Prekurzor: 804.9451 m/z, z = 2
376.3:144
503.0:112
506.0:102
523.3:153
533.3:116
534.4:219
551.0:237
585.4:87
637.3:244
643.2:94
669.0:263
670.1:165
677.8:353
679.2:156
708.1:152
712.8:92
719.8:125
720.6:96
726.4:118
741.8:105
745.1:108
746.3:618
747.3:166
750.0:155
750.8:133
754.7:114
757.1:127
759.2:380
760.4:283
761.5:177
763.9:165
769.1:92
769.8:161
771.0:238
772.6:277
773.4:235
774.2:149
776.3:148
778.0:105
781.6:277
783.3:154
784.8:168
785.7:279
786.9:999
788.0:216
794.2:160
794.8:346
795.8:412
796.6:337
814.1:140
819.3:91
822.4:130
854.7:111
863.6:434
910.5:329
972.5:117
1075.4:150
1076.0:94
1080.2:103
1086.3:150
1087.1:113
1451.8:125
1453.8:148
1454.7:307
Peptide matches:
1. [TMT6plex]-GSC[Carbamidomethyl]PDLINFK[TMT6plex] (prob. 99%)
Chemical formula: C66[13C]8H119N15[15N]2O20S
Mass error: +0.6 ppm
Explained intensity: 19%
Cleavages seen: 5 of 9
Precursor neutral mass: 1607.876 Da
Fragment annotation: 376.3 y1, 523.3 y2, 534.4 b3, 637.3 y3, 746.3 b5, 747.3 b5 iso1, 795.8 prec-H2O²⁺, 863.6 y5, 972.5 b7

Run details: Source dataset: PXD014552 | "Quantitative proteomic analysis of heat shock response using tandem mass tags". Sample origin: Saccharomyces cerevisiae. Fragment m/z values are accurate only to about 0.5.